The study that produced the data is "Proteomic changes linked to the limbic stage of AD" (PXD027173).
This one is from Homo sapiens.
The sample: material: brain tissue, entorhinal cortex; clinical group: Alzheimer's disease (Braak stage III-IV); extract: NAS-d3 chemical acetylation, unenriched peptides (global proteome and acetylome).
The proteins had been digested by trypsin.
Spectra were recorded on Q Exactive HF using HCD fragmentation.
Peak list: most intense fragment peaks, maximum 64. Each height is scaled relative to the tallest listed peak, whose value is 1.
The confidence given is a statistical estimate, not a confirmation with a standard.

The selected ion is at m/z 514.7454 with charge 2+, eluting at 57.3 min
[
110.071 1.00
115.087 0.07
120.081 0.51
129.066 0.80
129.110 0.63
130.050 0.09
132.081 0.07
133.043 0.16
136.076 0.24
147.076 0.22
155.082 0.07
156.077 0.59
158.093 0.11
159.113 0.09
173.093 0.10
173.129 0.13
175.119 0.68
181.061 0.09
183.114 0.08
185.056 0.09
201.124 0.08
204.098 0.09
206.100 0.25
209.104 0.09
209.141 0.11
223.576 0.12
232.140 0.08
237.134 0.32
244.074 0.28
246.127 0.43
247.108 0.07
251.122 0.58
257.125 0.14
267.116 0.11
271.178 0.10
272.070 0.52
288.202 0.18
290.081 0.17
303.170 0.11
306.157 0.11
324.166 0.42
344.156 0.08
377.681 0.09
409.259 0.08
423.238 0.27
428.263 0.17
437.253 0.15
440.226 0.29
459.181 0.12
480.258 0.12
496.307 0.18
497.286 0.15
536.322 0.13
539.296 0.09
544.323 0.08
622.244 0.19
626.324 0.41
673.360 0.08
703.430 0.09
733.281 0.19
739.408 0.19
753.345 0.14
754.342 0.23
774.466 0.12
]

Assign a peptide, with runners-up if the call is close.
1) EC(cam)ISVHVGQ	0.99

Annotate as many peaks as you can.
imm H	110.071
y1-H2O	129.066
y1-NH3	130.050
imm C(cam)	133.043
y1	147.076
y2	204.098
b2-H2O	272.070
b2	290.081
y3	303.170
internal SVH-H2O	306.157
internal SVH	324.166
internal SVHV	423.238
internal ISVH	437.253
y4	440.226
y5	539.296
y6	626.324
y7	739.408

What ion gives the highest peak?
For m/z 110.071, the assignment is imm H: the immonium ion of histidine.